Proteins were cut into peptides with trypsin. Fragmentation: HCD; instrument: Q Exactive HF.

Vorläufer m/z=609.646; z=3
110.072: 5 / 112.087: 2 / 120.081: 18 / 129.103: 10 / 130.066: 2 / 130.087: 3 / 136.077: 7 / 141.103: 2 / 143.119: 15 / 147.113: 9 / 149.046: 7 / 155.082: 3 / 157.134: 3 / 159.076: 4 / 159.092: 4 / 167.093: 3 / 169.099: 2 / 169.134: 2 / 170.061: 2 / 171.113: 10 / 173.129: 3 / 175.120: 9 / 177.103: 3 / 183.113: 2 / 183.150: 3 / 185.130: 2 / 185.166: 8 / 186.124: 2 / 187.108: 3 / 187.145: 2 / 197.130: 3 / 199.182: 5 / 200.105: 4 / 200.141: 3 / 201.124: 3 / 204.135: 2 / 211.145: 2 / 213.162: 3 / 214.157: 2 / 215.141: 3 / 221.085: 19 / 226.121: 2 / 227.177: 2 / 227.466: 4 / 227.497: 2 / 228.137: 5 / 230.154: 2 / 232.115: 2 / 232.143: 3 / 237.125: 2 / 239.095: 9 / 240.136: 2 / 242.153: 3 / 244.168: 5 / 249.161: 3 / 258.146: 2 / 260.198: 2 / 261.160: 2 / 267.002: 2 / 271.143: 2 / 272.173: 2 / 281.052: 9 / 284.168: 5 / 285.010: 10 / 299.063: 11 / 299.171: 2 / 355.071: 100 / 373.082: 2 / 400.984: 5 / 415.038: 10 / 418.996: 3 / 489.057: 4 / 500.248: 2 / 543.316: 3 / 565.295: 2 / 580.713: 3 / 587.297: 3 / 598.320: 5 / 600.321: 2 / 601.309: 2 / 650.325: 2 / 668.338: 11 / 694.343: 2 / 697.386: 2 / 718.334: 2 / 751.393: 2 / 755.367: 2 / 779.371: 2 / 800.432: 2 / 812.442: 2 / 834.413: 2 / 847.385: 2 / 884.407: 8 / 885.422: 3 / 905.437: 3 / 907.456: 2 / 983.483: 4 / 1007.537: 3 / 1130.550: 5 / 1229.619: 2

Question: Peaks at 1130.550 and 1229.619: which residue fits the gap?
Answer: The peaks are 99.069 apart, matching valine (V) with residue mass 99.068.

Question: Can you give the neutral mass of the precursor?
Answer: Evaluating 3 × (m/z − 1.00728) gives 1825.916 Da.

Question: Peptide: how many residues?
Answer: The peptide is 18 residues long.

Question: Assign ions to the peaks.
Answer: Imm-F 120.081; a2 143.119; y6 668.338; y1-H2O 129.103; b2 171.113; y1 147.113; y8 884.407; y2 284.168; y10 1130.550; b3 228.137; Imm-H 110.072; b7 598.320; y9 983.483; y3^2+ 200.105; y1-NH3 130.087; a3 200.141; y4 500.248; internal AGAA 271.143; b4 299.171; y6-H2O 650.325; y7-H2O 779.371; b8 697.386; y11 1229.619

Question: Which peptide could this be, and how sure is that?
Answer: VAGAALDVFVSEPATDHK
Conf.: 99%

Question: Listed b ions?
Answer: b2, b3, b4, b7 and b8.

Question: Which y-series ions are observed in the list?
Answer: y1, y2, y3, y4, y6, y8, y9, y10 and y11.

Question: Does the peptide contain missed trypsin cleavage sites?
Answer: No, none.